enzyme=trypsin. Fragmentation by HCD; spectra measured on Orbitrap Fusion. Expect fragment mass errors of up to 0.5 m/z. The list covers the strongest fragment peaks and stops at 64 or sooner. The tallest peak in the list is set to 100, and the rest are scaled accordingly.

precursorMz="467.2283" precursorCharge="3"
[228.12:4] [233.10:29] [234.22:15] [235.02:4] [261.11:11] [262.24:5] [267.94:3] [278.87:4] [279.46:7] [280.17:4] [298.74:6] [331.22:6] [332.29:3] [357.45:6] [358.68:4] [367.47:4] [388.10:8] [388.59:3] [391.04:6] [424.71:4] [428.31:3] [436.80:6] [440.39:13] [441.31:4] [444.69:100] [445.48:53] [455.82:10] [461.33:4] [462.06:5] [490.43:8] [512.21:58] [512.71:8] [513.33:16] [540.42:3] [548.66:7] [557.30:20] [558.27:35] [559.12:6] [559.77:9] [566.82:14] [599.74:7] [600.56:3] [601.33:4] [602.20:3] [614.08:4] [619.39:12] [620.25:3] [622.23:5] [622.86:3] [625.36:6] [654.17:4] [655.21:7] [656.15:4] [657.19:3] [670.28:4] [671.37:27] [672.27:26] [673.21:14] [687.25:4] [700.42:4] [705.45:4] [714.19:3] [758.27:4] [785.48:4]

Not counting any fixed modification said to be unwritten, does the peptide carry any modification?
Yes. Modification(s): cyclisation to pyroglutamate on the N-terminus.

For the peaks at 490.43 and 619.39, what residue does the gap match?
A difference of 128.96 is observed; it matches glutamate (E), residue mass 129.04.

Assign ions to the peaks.
mz,ion
490.43,y3
619.39,y4
444.69,y6++
566.82,y8++
512.21,b4
625.36,b5
455.82,b7++
620.25,y4 isotope

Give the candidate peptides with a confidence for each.
(-17.03)-QREDLREWER 98%

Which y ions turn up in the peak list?
y3, y4, y6 and y8.